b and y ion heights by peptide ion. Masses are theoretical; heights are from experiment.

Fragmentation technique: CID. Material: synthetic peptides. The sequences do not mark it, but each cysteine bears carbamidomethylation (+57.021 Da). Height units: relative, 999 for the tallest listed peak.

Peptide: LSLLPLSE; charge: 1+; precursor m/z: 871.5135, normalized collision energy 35
314.207 10 b3
427.292 110 b4
445.229 999 y4
524.344 50 b5
558.313 80 y5
637.428 100 b6
671.397 30 y6
724.460 110 b7

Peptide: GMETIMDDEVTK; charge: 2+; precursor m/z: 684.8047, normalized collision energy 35
248.160 30 y2
318.112 30 b3
347.229 20 y3
419.159 60 b4
476.271 30 y4
532.244 240 b5
591.298 170 y5
656.294 20 y11^2
663.284 100 b6
706.325 270 y6
778.311 30 b7
837.366 999 y7
893.338 20 b8
950.450 150 y8
1022.381 30 b9
1051.498 150 y9
1121.449 60 b10
1180.540 40 y10
1222.497 50 b11

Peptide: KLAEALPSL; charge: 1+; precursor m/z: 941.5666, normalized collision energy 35
316.187 20 y3
442.266 40 b4
513.303 60 b5
626.387 999 b6
723.440 50 b7
810.472 70 b8

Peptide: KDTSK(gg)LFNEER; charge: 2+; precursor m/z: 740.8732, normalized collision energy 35
244.129 110 b2
304.162 529 y2
345.177 30 b3
432.209 20 b4
433.204 120 y3
524.775 70 b8^2
547.247 470 y4
568.788 60 y8^2
589.296 30 b9^2
619.312 290 y9^2
674.347 519 b5
676.826 659 y10^2
694.315 999 y5
787.431 280 b6
807.400 909 y6
934.499 220 b7
1048.542 80 b8
1049.537 300 y7
1136.569 280 y8
1177.585 350 b9
1237.617 549 y9
1306.627 210 b10
1352.644 440 y10

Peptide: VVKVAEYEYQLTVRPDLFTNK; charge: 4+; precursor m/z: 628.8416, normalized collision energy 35
199.144 20 b2
327.239 20 b3
369.195 10 y6^2
395.229 40 b7^2
397.556 10 y10^3
417.721 10 y7^2
426.307 20 b4
435.250 30 y11^3
459.750 130 b8^2
477.937 60 y12^3
495.772 110 y8^2
497.345 80 b5
509.272 20 y4
532.291 360 y13^3
541.282 190 b9^2
545.306 290 y9^2
560.310 120 b14^3
575.305 50 y14^3
592.661 50 b15^3
595.830 999 y10^2
605.311 300 b10^2
622.356 60 y5
652.372 989 y11^2
661.853 200 b11^2
668.698 20 b17^3
672.674 30 y16^3
696.353 30 y17^3
712.377 100 b12^2
716.401 729 y12^2
717.721 160 b18^3
729.376 70 y18^3
737.383 40 y6
751.404 20 b19^3
761.911 30 b13^2
772.074 410 y19^3
789.451 150 b7
797.933 619 y13^2
805.097 20 y20^3
834.436 70 y7
839.962 10 b14^2
862.454 120 y14^2
918.493 230 b8
943.986 30 y15^2
1076.078 20 b18^2
1081.556 70 b9
1209.615 20 b10

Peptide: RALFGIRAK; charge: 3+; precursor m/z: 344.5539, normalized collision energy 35
147.113 80 y1
171.118 20 b3^2
218.150 40 y2
228.146 260 b2
244.171 140 y4^2
272.682 380 y5^2
273.163 120 b5^2
329.705 10 b6^2
374.251 350 y3
402.758 10 y7^2
407.756 619 b7^2
438.277 40 y8^2
443.275 320 b8^2
487.335 370 y4
488.298 360 b4
544.357 999 y5
545.319 609 b5
658.404 10 b6
691.425 70 y6

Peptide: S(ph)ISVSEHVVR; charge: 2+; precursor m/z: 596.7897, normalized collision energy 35
175.119 50 y1
274.187 100 y2
281.090 100 b2
363.698 80 y6^2
368.122 70 b3
373.256 130 y3
413.233 80 y7^2
456.749 999 y8^2
467.190 20 b4
509.734 20 b9^2
510.315 180 y4
513.291 390 y9^2
554.222 10 b5
639.357 140 y5
726.389 739 y6
820.324 30 b7
825.458 190 y7
912.490 150 y8
919.392 40 b8
1018.461 70 b9

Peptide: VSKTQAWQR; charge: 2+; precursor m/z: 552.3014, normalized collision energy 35
175.119 163 y1
303.178 139 y2
315.203 116 b3
416.250 93 b4
459.251 441 y7^2
489.257 232 y3
502.767 441 y8^2
544.309 999 b5
560.294 186 y4
615.346 139 b6
688.353 302 y5
789.400 511 y6
801.425 46 b7
917.495 23 y7
929.484 116 b8

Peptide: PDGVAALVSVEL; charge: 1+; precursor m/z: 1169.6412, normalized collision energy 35
369.177 30 b4
440.214 40 b5
511.251 140 b6
624.335 300 b7
659.397 10 y6
723.404 659 b8
730.435 10 y7
810.436 240 b9
900.540 10 y9
909.504 270 b10
957.562 30 y10
1038.547 999 b11

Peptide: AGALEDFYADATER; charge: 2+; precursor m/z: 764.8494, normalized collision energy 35
304.162 60 y2
313.187 60 b4
405.209 210 y3
442.230 150 b5
476.246 320 y4
544.238 60 y9^2
557.257 220 b6
591.273 659 y5
608.759 30 y10^2
662.310 919 y6
665.302 160 y11^2
700.820 140 y12^2
704.325 430 b7
729.331 100 y13^2
825.374 999 y7
867.388 350 b8
938.425 230 b9
972.442 529 y8
1053.452 180 b10
1087.469 919 y9
1124.490 140 b11
1216.512 519 y10
1225.537 50 b12
1329.596 40 y11
1354.580 20 b13

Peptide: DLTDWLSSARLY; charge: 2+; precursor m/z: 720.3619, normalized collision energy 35
229.118 20 b2
295.165 220 y2
330.166 30 b3
445.193 70 b4
451.266 350 y3
498.269 30 y8^2
522.303 200 y4
555.783 40 y9^2
573.283 999 b10^2
606.306 140 y10^2
609.336 310 y5
629.825 519 b11^2
631.272 300 b5
662.848 200 y11^2
696.367 789 y6
744.356 450 b6
809.452 390 y7
831.388 190 b7
918.420 110 b8
989.457 150 b9
995.531 150 y8
1110.558 100 y9
1145.559 709 b10
1211.605 50 y10
1258.643 240 b11